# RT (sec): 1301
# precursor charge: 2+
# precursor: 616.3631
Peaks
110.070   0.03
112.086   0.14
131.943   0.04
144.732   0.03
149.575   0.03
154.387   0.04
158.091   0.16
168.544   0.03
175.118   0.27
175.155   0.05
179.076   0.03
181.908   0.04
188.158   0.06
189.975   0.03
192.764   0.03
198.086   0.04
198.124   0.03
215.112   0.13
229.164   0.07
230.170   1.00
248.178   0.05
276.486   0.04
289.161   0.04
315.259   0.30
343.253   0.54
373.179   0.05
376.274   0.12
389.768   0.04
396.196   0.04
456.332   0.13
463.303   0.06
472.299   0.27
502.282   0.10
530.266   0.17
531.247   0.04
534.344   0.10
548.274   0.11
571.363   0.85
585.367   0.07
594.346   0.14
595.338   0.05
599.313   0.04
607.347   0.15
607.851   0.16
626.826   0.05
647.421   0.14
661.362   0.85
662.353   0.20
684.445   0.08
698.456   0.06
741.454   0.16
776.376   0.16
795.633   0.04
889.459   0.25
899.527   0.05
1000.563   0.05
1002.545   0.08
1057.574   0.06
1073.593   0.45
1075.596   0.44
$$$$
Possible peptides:
1. [TMT6plex]-LLDIGTGTGR | near certain, 99%
PTMs: a TMT 6/10/11-plex tag on the N-terminus
Error: -1.5 ppm
Matched intensity: 64%
Bonds covered: 8 of 9
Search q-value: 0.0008
Protein: ArsR family transcriptional regulator (D0Y83_05850, A0A3T1CGD2)
Peak identities:
imm. R-NH3	112.086
y1-NH3+	158.091
y1+	175.118
y2-NH3+	215.112
cleaved tag	230.170
a1+	315.259
b1+	343.253
y4-NH3+	373.179
b2+	456.332
y6-H2O+	530.266
y6-NH3+	531.247
y6+	548.274
b3+	571.363
precursor-H2O++	607.347
precursor-NH3++	607.851
y7+	661.362
b4+	684.445
b5+	741.454
y8+	776.376
y9+	889.459
b7+	899.527
b8+	1000.563

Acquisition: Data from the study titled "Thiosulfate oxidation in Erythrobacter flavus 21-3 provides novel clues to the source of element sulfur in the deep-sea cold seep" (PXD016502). The biological material was derived from Qipengyuania flava. The protease used was trypsin. Fragmentation: HCD; instrument: Q Exactive Plus.